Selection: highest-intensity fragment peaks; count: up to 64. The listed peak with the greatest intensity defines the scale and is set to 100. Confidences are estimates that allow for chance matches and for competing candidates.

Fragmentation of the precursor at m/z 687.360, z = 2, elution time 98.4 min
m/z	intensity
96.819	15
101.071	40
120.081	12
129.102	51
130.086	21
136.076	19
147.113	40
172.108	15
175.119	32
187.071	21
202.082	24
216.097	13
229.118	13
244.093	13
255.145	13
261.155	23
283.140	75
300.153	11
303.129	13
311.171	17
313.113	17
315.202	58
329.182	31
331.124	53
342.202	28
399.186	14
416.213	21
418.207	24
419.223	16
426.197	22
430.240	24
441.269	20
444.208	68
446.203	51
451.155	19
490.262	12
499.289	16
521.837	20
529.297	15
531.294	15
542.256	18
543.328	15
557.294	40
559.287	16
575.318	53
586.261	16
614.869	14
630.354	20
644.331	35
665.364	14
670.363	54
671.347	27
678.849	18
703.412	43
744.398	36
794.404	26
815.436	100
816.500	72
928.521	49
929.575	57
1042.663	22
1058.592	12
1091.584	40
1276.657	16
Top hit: PGQYIANSLSPAR, 0.99
PTMs: none | Chemical formula: C60H96N18O19 | Explained intensity: 34% | Bond coverage: 9 of 12 | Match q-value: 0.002 | Specificity: one end was not made by the enzyme | Order not fixed by the main ion series: G2-Q3, S10-A12
Assignments: y1 (175.119); y4 (430.240); y5 (543.328); y6 (630.354); y7 (744.398); y8 (815.436); y9 (928.521); y10 (1091.584); y12 (1276.657); b3 (283.140); b4 (446.203); b5 (559.287); b5-NH3 (542.256); a3 (255.145); a4 (418.207); a5 (531.294); p-NH3²⁺ (678.849); imm(Q) (101.071); imm(Y) (136.076)

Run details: Sample conditions: organism: Synechococcus; treatment: cyanophage infection. Proteins were cut into peptides with trypsin. Instrument = Q Exactive; fragmentation = HCD.